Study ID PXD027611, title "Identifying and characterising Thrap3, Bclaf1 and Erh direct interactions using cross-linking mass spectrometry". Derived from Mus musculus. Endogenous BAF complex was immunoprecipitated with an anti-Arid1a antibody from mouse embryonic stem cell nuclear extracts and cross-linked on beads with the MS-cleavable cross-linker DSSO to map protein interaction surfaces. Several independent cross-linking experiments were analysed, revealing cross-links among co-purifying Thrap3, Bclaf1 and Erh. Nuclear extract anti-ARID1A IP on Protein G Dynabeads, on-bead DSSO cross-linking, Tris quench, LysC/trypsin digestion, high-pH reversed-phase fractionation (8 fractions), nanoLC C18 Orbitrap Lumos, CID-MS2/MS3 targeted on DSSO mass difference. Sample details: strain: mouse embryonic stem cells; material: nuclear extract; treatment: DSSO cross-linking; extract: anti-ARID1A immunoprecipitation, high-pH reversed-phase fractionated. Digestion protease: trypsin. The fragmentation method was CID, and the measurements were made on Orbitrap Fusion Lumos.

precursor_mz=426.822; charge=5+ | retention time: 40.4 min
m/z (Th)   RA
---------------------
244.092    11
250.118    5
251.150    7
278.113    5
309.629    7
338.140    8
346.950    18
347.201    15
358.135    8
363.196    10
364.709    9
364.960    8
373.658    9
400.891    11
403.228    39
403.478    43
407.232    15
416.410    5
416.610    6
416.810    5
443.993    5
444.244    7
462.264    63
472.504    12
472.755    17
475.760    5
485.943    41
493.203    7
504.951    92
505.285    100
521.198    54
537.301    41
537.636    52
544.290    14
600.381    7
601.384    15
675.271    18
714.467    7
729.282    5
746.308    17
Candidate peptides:
1. DQNYPGAIAIHHPNVAEKR (very high, 99%)
PTMs: none; Calculated mass: 2129.0766 Da; Backbone bonds with an ion: 10 of 18; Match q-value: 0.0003; Precursor neutral mass: 2129.074 Da; Residues whose order the peaks leave open: D1-Q2, I8-A9, P13-R19
Peaks accounted for:
505.285: y(14)+++ iso1
504.951: y(14)+++
462.264: y(12)+++
521.198: b(4)
537.636: y(15)+++ iso1
485.943: y(13)+++
537.301: y(15)+++
675.271: b(6)
746.308: b(7)
407.232: y(7)++
544.290: y(9)++
244.092: b(2)
400.891: y(10)+++
363.196: y(9)+++
358.135: b(3)
251.150: internal IH
493.203: a(4)
278.113: internal NY
250.118: internal NY-CO
475.760: y(8)++
729.282: b(7)-NH3